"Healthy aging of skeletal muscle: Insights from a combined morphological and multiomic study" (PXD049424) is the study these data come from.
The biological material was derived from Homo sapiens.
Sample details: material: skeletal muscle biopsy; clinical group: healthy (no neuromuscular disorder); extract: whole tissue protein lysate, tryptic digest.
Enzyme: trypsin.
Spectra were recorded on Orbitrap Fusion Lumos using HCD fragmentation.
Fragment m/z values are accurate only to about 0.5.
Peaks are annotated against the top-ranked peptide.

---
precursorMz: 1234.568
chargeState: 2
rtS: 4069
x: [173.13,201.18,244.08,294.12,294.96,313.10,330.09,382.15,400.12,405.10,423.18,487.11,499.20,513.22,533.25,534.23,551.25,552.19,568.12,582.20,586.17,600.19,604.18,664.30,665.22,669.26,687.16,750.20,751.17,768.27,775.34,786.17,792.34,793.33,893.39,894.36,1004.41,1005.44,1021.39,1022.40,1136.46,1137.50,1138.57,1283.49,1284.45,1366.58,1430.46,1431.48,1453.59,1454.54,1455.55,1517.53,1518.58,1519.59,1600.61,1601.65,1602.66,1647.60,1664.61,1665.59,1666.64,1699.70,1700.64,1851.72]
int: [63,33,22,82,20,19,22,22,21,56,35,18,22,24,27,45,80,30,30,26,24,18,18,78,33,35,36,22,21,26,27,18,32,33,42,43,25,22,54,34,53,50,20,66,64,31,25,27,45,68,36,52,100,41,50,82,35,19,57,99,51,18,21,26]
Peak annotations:
* 173.13 = a2
* 201.18 = b2
* 294.12 = y2
* 313.10 = b3-NH3
* 330.09 = b3
* 423.18 = y3
* 513.22 = b6-H2O
* 533.25 = y4-H2O
* 551.25 = y4
* 552.19 = y4 13C
* 600.19 = b7-H2O
* 664.30 = y5
* 665.22 = y5 13C
* 687.16 = b8-H2O
* 750.20 = y12-H2O²⁺
* 775.34 = y6-NH3
* 786.17 = b9-H2O
* 792.34 = y6
* 893.39 = y7
* 1021.39 = y8
* 1022.40 = y8 13C
* 1136.46 = y9
* 1283.49 = y10
* 1284.45 = y10 13C
* 1430.46 = y11
* 1431.48 = y11 13C
* 1517.53 = y12
* 1647.60 = y13-NH3
* 1664.61 = y13
Call: TVEGGSSSVFSM(+15.99)FDQTQIQEFK [0.99]
Molecular formula: C107H162N26O39S
Calculated mass: 2467.1213 Da
Matched intensity: 47%
Species: Homo sapiens
Neutral mass: 2467.121 Da